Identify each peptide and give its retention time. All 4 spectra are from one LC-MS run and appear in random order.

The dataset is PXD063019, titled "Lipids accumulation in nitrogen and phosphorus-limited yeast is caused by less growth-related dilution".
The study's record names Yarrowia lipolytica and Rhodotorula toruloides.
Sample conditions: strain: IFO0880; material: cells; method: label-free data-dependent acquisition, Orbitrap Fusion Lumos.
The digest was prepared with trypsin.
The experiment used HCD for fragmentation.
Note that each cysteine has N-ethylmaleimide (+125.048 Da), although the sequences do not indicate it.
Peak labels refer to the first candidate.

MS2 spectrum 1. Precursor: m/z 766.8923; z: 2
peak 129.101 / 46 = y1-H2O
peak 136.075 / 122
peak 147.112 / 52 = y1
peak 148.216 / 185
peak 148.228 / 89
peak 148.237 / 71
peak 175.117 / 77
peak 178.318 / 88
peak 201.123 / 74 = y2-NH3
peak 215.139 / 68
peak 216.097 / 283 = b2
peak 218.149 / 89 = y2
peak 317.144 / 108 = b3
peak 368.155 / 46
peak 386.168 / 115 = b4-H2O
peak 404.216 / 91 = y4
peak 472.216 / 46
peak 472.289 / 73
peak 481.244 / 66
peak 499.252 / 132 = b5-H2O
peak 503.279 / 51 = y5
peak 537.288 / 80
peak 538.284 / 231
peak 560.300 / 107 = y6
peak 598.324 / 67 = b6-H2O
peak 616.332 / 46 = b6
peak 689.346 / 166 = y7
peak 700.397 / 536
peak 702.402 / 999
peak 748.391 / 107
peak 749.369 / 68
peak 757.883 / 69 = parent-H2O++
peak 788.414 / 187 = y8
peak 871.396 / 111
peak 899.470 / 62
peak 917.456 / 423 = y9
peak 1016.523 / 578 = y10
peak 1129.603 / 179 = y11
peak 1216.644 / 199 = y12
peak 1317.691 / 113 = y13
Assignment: TNTSLVQ[+0.9840]VEGVADAK - 99%
Elution time: 52.2 minutes

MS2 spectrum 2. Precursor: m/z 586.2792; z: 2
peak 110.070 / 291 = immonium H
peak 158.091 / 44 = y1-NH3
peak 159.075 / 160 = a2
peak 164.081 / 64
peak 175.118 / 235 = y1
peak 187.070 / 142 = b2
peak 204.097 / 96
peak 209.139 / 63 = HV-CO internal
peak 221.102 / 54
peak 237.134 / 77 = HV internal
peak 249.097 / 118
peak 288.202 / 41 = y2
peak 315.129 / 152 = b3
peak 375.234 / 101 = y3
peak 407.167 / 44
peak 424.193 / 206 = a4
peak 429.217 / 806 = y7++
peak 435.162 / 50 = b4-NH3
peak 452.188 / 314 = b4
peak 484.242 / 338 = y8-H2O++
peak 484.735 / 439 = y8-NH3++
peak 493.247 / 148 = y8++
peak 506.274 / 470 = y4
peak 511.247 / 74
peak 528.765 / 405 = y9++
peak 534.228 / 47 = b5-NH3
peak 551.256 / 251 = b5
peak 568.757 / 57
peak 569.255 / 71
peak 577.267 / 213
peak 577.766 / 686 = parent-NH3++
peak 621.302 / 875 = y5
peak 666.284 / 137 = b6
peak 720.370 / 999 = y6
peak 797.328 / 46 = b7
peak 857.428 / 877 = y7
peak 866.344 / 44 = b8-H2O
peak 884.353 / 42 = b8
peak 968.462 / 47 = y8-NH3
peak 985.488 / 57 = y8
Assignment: N[+0.9840]AQHVDMSIR - 99%
Elution time: 34.4 minutes

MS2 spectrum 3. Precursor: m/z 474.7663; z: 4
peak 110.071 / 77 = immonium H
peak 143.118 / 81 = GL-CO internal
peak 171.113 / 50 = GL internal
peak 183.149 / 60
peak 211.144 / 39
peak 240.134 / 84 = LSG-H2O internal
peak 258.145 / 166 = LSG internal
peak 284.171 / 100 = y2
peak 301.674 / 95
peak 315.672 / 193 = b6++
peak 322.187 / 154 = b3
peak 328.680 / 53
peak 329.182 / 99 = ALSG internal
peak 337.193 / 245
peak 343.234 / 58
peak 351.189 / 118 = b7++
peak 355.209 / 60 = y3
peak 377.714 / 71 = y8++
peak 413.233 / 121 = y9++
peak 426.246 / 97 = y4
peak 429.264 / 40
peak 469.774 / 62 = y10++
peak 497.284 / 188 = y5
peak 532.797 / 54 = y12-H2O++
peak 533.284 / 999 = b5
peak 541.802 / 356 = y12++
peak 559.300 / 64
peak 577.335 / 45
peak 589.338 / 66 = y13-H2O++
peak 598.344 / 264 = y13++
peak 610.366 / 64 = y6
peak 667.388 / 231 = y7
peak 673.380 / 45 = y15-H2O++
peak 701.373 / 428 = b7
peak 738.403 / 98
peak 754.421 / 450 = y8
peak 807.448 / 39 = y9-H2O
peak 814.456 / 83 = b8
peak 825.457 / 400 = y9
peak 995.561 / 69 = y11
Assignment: ALHPNPALSGLASGLAAAHK - 99%
Elution time: 56.4 minutes

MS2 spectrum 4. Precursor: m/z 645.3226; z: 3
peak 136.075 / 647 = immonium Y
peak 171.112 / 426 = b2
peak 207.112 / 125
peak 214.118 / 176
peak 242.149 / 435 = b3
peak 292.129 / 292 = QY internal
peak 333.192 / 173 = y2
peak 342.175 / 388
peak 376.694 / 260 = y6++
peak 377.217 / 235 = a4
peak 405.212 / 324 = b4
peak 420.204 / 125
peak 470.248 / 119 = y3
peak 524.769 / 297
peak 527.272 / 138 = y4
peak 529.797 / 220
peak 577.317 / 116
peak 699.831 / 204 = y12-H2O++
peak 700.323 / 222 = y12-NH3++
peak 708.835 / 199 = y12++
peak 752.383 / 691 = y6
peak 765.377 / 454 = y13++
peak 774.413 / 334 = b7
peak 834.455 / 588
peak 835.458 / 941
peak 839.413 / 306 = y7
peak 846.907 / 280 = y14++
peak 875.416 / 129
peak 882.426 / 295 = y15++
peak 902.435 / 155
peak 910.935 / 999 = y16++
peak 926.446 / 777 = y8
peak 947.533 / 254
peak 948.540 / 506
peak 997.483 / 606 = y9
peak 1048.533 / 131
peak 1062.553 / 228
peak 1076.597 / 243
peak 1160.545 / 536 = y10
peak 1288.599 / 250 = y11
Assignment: IGAYLQQYASSPQGHWK - 99%
Elution time: 51.1 minutes